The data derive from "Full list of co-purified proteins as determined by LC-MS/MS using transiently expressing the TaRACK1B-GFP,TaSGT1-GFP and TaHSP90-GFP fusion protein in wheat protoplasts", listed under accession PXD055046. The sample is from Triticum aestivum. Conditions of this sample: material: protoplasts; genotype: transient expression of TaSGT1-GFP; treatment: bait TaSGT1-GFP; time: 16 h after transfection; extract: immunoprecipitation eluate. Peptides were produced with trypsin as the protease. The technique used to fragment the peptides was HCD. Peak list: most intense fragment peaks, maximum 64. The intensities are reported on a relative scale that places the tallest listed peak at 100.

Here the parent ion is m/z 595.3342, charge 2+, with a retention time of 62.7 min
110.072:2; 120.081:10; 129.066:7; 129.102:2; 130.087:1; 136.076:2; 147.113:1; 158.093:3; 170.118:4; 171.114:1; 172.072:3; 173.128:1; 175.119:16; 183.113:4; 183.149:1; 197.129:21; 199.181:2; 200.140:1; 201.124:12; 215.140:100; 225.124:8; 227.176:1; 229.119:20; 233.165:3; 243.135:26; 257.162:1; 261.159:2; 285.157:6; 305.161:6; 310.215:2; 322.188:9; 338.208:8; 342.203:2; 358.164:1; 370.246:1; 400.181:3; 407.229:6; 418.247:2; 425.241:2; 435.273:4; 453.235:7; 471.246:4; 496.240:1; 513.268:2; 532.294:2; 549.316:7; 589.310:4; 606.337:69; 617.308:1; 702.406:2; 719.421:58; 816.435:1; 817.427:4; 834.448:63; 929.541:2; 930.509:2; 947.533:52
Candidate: EILDIGNIFR 99%
Mods: none | Monoisotopic mass: 1188.6503 Da | Precursor error: +3.0 ppm | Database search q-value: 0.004 | Observed mass: 1188.654 Da | Order not fixed by the main ion series: E1-I2
Peak identities:
- y(1), 175.119
- y(2), 322.188
- y(3), 435.273
- y(4), 549.316
- y(5), 606.337
- y(6), 719.421
- y(7), 834.448
- y(8), 947.533
- b(2), 243.135
- b(4), 471.246
- y(1)-NH3, 158.093
- y(2)-NH3, 305.161
- y(3)-NH3, 418.247
- y(4)-NH3, 532.294
- y(5)-NH3, 589.310
- y(7)-H2O, 816.435
- y(7)-NH3, 817.427
- y(8)-NH3, 930.509
- b(2)-H2O, 225.124
- b(3)-H2O, 338.208
- b(4)-H2O, 453.235
- a(2), 215.140
- int. IG, 171.114
- int. GN, 172.072
- int. IL-CO, 199.181
- int. LD-CO, 201.124
- int. IL, 227.176
- int. LD, 229.119
- int. IF-CO, 233.165
- int. IF, 261.159
- int. IGN, 285.157
- int. ILD, 342.203
- int. DIGN, 400.181
- F immonium, 120.081